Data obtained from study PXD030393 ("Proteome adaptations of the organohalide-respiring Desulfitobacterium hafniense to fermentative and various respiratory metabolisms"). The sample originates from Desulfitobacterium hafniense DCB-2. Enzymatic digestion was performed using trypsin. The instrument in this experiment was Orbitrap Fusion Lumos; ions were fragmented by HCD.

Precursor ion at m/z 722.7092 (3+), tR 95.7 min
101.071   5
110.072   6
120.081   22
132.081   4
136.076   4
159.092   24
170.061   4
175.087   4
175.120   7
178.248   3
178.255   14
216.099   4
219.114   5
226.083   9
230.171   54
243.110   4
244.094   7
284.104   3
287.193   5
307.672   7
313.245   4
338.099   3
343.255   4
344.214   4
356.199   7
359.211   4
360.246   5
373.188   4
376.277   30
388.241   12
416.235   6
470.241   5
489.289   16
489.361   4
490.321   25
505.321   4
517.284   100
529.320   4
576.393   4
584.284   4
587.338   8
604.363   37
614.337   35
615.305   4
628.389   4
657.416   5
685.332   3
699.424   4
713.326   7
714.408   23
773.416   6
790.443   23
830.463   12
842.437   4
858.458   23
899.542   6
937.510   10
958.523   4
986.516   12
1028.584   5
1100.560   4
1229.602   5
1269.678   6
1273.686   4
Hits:
* [TMT6plex]-GTEPPFQNEFWNNK[TMT6plex] | 99%
Elemental formula: C94[13C]8H146N22[15N]2O28 | Calculated mass: 2165.0947 Da | Mass error: +5.1 ppm | Matched intensity: 75% | Bonds covered: 12 of 13 | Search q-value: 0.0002 | Protein: Multifunctional fusion protein (msrA, B8FW60) | Protein positions: 200-213 | Measured neutral mass: 2165.106 Da
Fragment ions: 101.071 is Q immonium, 120.081 is F immonium, 159.092 is W immonium, 216.099 is int NE-CO, 226.083 is int NE-H2O, 230.171 is tag ion, 243.110 is int QN, 244.094 is int NE, 287.193 is b1, 360.246 is a2, 373.188 is int PFQ, 376.277 is y1, 388.241 is b2, 470.241 is int PPFQ, 489.289 is a3, 490.321 is y2, 517.284 is b3, 584.284 is int PPFQN, 587.338 is y3-NH3, 604.363 is y3, 614.337 is b4, 713.326 is int PPFQNE, 773.416 is y4-NH3, 790.443 is y4, 830.463 is a6, 858.458 is b6, 937.510 is y5, 958.523 is a7, 986.516 is b7, 1100.560 is b8, 1229.602 is b9